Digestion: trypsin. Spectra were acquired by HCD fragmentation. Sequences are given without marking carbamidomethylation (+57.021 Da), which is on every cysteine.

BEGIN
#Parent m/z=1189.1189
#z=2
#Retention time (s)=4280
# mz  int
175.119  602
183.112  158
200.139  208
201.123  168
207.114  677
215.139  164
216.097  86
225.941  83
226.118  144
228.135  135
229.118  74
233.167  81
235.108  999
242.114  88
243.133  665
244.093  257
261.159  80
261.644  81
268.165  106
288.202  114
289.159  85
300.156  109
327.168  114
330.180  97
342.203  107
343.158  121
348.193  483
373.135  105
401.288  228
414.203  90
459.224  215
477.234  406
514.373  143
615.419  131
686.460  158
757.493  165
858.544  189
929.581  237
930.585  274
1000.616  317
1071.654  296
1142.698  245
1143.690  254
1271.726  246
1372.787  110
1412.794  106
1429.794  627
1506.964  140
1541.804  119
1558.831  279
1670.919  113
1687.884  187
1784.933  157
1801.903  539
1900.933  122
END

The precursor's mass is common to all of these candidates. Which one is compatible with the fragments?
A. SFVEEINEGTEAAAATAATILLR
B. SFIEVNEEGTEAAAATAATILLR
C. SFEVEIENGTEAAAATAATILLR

B, i.e. SFIEVNEEGTEAAAATAATILLR. In terms of matched b and y ions, the counts are 17 for A, 20 for B and 16 for C.

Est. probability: 0.99
What each peak is: {"175.119": "y1", "201.123": "internal EV-CO", "207.114": "a2", "215.139": "internal TI", "216.097": "internal NE-CO", "229.118": "internal EV", "233.167": "internal FI-CO", "235.108": "b2", "243.133": "internal IE", "244.093": "internal NE", "261.159": "internal FI", "288.202": "y2", "330.180": "b3-H2O", "342.203": "internal IEV", "348.193": "b3", "373.135": "internal NEE", "401.288": "y3", "459.224": "b4-H2O", "477.234": "b4", "514.373": "y4", "615.419": "y5", "686.460": "y6", "757.493": "y7", "858.544": "y8", "929.581": "y9", "930.585": "y9 isotope", "1000.616": "y10", "1071.654": "y11", "1142.698": "y12", "1271.726": "y13", "1372.787": "y14", "1412.794": "y15-NH3", "1429.794": "y15", "1541.804": "y16-NH3", "1558.831": "y16", "1687.884": "y17"}